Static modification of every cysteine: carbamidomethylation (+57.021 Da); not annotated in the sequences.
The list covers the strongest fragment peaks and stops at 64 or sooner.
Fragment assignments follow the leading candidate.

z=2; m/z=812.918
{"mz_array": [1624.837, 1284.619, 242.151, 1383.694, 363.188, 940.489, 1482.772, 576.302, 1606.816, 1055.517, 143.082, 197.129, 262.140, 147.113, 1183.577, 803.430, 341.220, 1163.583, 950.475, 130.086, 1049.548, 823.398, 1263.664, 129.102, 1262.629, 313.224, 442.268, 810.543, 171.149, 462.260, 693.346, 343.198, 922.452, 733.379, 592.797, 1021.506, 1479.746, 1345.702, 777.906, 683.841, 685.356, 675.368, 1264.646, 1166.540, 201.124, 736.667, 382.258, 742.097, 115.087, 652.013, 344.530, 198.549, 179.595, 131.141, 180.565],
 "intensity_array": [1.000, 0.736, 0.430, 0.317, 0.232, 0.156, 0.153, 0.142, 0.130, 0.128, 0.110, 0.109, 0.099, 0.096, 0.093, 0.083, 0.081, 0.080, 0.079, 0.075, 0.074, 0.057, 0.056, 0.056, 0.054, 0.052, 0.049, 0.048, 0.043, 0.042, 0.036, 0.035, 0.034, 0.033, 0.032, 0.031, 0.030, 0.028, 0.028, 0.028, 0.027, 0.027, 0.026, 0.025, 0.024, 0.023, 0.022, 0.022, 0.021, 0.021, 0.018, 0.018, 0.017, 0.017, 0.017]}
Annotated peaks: p 1624.837 | y11 1284.619 | b3 242.151 | y12 1383.694 | y3 363.188 | y8 940.489 | y13 1482.772 | y5 576.302 | y9 1055.517 | b2 143.082 | y2 262.140 | y1 147.113 | y10 1183.577 | y7 803.430 | b4 341.220 | b11 1163.583 | b9 950.475 | y1-NH3 130.086 | b10 1049.548 | y1-H2O 129.102 | a4 313.224 | b5 442.268 | y4 462.260 | y13-NH3++ 733.379 | b13-H2O 1345.702 | y12-NH3++ 683.841 | b7 685.356 | y6 675.368 | y10-NH3 1166.540 | int VT 201.124 | a2 115.087
Call: AAVVTQDHQVNVTDK
P(correct): 0.99
Molecular formula: C68H113N21O25
Calculated mass: 1623.8216 Da
Matched intensity: 83%
Backbone bonds with an ion: 13 of 14
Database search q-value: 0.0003
Source protein: alcohol dehydrogenase (adhP, A0A7H8UGY9)
Neutral mass: 1623.821 Da
Order taken from the database: none

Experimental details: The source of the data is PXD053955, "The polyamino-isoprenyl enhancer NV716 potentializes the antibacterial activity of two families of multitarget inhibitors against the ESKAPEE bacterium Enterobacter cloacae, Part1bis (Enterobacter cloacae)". Species: Enterobacter cloacae. Experimental condition: strain: ATCC 23355; material: cell lysate; extract: streptavidin enrichment of click-labelled proteins. The protease used was trypsin. The measurements were made on Q Exactive Plus. Charge deconvolution was applied to those fragments whose charge was readable.